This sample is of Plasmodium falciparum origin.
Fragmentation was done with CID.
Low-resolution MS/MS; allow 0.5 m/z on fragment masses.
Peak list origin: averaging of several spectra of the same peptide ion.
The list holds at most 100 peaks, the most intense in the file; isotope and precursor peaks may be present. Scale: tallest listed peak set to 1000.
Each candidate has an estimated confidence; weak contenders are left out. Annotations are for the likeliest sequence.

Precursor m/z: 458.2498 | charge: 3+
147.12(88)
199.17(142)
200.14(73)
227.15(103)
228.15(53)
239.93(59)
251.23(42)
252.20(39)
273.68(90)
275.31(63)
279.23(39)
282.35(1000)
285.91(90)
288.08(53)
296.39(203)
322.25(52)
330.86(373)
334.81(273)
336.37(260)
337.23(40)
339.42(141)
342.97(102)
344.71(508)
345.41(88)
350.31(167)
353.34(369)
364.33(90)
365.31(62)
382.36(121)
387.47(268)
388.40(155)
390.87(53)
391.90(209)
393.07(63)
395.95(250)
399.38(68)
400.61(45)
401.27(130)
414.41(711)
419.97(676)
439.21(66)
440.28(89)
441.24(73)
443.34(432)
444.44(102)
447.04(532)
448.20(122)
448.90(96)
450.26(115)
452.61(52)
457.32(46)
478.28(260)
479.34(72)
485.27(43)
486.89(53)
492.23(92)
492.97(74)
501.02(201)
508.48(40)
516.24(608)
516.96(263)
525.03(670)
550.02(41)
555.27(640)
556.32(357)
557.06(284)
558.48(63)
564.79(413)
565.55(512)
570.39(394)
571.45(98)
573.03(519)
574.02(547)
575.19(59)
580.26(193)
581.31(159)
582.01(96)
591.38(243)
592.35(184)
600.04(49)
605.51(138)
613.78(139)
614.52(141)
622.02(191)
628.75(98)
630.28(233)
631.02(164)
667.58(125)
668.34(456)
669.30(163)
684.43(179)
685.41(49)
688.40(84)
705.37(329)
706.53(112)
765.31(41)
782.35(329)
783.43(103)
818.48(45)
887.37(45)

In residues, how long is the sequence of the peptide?
Length: 11 residues.

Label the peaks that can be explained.
147.12: y1 | 275.31: y2 | 555.27: y4 | 668.34: y5 | 334.81: y5^2 | 782.35: y6 | 391.90: y6^2 | 574.02: y9^2 | 630.28: y10^2 | 227.15: b2 | 364.33: b3 | 478.28: b4 | 591.38: b5 | 296.39: b5^2 | 705.37: b6 | 353.34: b6^2 | 818.48: b7 | 550.02: b9^2 | 613.78: b10^2 | 285.91: y5-H3PO4^2 | 684.43: y6-H3PO4 | 765.31: y6-NH3 | 399.38: y7-H3PO4^2 | 525.03: y9-H3PO4^2 | 501.02: b9-H3PO4^2 | 199.17: a2 | 450.26: a4 | 479.34: b4 isotope | 669.30: y5 isotope | 685.41: y6-H3PO4 isotope | 706.53: b6 isotope | 783.43: y6 isotope

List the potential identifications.
IIHNINLS[+79.9663]IQK, probability 0.99

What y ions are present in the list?
y1, y2, y4, y5, y6, y9 and y10.